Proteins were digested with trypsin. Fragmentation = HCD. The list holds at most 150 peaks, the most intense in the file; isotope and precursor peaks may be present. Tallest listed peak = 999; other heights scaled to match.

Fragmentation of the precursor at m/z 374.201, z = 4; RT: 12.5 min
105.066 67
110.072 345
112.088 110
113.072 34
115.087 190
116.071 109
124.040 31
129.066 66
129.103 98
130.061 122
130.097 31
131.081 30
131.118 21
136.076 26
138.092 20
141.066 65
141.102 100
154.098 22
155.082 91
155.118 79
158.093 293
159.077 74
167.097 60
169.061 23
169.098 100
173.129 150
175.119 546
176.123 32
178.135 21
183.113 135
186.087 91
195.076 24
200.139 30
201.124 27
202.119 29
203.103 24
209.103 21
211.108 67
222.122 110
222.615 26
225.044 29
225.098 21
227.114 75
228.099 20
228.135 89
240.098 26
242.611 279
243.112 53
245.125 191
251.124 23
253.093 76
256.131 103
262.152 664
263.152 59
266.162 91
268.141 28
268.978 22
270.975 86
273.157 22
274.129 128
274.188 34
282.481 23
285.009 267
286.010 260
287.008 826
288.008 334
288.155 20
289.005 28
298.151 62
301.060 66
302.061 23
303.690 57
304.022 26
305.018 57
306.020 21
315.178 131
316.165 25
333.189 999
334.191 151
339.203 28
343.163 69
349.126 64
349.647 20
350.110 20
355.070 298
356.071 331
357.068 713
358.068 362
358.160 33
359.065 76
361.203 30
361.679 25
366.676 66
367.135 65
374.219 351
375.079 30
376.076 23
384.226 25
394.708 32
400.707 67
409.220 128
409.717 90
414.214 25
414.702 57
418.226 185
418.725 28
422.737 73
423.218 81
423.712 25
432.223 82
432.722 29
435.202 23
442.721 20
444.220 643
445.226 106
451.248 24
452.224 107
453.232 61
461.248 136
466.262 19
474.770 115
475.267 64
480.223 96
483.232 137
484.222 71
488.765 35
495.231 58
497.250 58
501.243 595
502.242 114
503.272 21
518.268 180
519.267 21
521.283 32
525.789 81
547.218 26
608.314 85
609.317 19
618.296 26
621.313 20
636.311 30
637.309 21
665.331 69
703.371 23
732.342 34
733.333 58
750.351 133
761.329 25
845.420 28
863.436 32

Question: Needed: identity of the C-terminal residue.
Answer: Arginine (R).

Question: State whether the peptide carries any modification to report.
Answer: No reportable modification.

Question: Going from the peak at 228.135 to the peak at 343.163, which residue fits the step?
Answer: That is a gap of 115.028, so it matches aspartate (D) (residue mass 115.027).

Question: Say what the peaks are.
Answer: 333.19 is y3, 262.15 is y2, 444.22 is y4-NH3, 501.24 is y5-NH3, 175.12 is y1, 110.07 is imm H, 158.09 is y1-NH3, 245.13 is y2-NH3, 518.27 is y5, 334.19 is y3+i, 173.13 is SI-CO internal, 461.25 is y4, 183.11 is SI-H2O internal, 315.18 is y3-H2O, 502.24 is y5-NH3+i, 222.12 is y4-H2O(2+), 112.09 is imm R-NH3, 452.22 is a4, 445.23 is y4-NH3+i, 256.13 is PAS internal, 169.10 is PA internal, 141.10 is PA-CO internal, 480.22 is b4, 266.16 is HK internal, 186.09 is GQ internal, 228.14 is b2, 608.31 is b5, 432.22 is b8(2+), 423.22 is b8-H2O(2+), 253.09 is DH internal, 159.08 is AS internal, 343.16 is b3, 211.11 is b2-NH3, 141.07 is AS-H2O internal, 367.14 is NDH internal, 167.10 is y3(2+), 263.15 is y2+i, 495.23 is NDHK internal, 488.77 is b9(2+), 863.44 is b8, 176.12 is y1+i, 200.14 is a2, 131.08 is AS-CO internal, 432.72 is b8(2+)+i, 845.42 is b8-H2O, 201.12 is SI internal, 222.62 is y4-NH3(2+), 423.71 is b8-NH3(2+), 316.17 is y3-NH3, 384.23 is KPAS internal, 251.12 is y5-NH3(2+), 519.27 is y5+i, 225.10 is DH-CO internal, 609.32 is b5+i

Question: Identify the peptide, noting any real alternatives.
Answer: LNDHKPASIGQASR [0.99]

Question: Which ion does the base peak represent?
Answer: Peak m/z 333.189 -> y3: the last 3 residues (ASR), charge 1+.